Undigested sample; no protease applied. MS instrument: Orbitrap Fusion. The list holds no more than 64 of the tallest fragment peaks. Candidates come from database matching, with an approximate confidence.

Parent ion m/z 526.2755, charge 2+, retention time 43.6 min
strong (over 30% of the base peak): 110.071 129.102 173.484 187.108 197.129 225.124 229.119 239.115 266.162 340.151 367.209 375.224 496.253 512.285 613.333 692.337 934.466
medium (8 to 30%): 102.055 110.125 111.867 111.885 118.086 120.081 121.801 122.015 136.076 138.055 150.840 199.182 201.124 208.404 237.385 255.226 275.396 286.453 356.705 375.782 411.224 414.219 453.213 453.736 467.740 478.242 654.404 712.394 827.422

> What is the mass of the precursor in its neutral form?
From (m/z − 1.00728) × 2 we get 1050.536 Da.

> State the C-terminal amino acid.
V (valine).

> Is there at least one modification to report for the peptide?
Yes, the peptide carries cyclisation to pyroglutamate on the N-terminus.

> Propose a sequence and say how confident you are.
1. [Gln->pyro-Glu]-QLDVTHKEV (0.99)

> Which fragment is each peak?
102.055 = imm(E); 110.071 = imm(H); 118.086 = y1; 197.129 = a2; 201.124 = VT internal; 225.124 = b2; 229.119 = y2-H2O; 239.115 = TH internal; 266.162 = HK internal; 340.151 = b3; 356.705 = y6 2+; 367.209 = THK internal; 375.224 = y3; 414.219 = y7 2+; 453.213 = DVTH internal; 467.740 = b8 2+; 496.253 = THKE internal; 512.285 = y4; 613.333 = y5; 712.394 = y6; 827.422 = y7; 934.466 = b8

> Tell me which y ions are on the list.
y1, y3, y4, y5, y6 and y7.

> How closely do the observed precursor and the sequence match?
The calculated m/z is 526.2746, so the error is +1.8 ppm.

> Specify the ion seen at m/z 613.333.
The peak at m/z 613.333 belongs to y5, i.e. the last 5 residues (THKEV), charge 1+.

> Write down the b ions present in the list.
b2, b3 and b8.